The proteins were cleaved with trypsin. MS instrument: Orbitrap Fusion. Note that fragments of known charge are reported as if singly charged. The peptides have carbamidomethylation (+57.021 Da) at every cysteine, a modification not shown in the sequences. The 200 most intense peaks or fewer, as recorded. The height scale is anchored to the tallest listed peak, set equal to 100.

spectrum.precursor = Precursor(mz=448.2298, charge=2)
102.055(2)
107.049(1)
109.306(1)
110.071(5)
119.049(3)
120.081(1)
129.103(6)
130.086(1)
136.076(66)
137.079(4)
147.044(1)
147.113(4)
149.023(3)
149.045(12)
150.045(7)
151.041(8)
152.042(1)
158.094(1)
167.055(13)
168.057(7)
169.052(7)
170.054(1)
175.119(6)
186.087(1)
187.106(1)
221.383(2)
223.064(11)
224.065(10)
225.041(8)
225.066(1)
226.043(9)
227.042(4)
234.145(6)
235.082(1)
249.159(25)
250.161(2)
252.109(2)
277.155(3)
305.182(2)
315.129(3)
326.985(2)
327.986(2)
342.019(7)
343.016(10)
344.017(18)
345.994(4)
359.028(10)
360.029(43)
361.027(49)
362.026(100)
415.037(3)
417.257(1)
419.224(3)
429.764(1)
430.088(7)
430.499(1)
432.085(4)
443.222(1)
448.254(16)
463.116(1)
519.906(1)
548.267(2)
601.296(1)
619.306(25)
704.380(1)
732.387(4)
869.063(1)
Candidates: {"YLAENASK": "confident"}
Calculated mass: 894.4447 Da
Mass error: +0.4 ppm
Intensity explained: 28%
Backbone bonds with an ion: 7 of 7
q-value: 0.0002
Stretches of unproven order: none
Labelled peaks: 102.055 is immonium E | 129.103 is y1-H2O | 130.086 is y1-NH3 | 136.076 is immonium Y | 137.079 is immonium Y 13C | 147.113 is y1 | 234.145 is y2 | 249.159 is a2 | 250.161 is a2 13C | 277.155 is b2 | 305.182 is y3 | 315.129 is internal AEN | 419.224 is y4 | 548.267 is y5 | 601.296 is y6-H2O | 619.306 is y6 | 732.387 is y7